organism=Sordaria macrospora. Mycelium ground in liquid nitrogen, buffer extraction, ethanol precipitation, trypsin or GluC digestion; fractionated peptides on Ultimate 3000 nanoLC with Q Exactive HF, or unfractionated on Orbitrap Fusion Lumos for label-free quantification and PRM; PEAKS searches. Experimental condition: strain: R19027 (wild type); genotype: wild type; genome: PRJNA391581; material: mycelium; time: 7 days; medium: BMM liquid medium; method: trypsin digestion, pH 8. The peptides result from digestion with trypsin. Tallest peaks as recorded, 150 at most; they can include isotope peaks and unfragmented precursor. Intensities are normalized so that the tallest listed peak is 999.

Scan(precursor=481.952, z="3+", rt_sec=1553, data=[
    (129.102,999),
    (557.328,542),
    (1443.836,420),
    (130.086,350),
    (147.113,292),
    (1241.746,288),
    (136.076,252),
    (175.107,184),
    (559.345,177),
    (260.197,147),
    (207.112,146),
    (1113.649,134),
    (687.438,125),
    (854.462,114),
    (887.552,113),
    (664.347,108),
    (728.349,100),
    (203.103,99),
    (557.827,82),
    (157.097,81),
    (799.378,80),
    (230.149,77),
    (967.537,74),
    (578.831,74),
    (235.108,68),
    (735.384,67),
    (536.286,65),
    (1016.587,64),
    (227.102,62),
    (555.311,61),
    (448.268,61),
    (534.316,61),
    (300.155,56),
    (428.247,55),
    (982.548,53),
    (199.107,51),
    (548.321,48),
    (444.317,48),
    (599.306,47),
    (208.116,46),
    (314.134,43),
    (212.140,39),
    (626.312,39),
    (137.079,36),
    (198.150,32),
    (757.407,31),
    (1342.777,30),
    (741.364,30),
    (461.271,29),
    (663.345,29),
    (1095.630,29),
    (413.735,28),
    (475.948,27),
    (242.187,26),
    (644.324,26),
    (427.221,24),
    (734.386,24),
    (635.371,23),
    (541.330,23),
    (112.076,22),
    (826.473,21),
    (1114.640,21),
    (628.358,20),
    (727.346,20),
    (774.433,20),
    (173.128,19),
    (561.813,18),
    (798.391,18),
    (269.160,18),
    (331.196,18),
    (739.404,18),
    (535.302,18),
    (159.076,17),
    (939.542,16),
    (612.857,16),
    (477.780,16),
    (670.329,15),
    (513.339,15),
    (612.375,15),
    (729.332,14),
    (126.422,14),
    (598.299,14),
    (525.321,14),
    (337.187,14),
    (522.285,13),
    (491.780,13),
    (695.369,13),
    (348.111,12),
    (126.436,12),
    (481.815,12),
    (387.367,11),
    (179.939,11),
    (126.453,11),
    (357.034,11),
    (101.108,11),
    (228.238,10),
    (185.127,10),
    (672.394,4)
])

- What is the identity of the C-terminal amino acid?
  Residue: lysine (K).

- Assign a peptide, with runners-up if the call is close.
  TTKPESLKDAILK
How sure: firm

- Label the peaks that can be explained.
  immonium K (101.108); y1-H2O (129.102); y1-NH3 (130.086); y1 (147.113); b3-H2O++ (157.097); a2 (175.107); internal AI (185.127); internal PE-CO (199.107); b2 (203.103); internal TK-H2O (212.140); internal PE (227.102); internal TK (230.149); y2-H2O (242.187); y2 (260.197); internal DAI (300.155); internal PES (314.134); b3 (331.196); internal PESL (427.221); b4 (428.247); y4 (444.317); y12+++ (448.268); precursor-H2O+++ (475.948); b10++ (536.286); y5-H2O (541.330); y10-H2O++ (548.321); internal PESLK (555.311); y10++ (557.328); y10++ isotope (557.827); y5 (559.345); y11-H2O++ (612.375); y11-NH3++ (612.857); b6-H2O (626.312); b6 (644.324); y6 (687.438); b7-H2O (739.404); b7 (757.407); y8 (887.552); y9 (1016.587); y10-H2O (1095.630); y10 (1113.649); y11 (1241.746); y12 (1342.777); precursor (1443.836)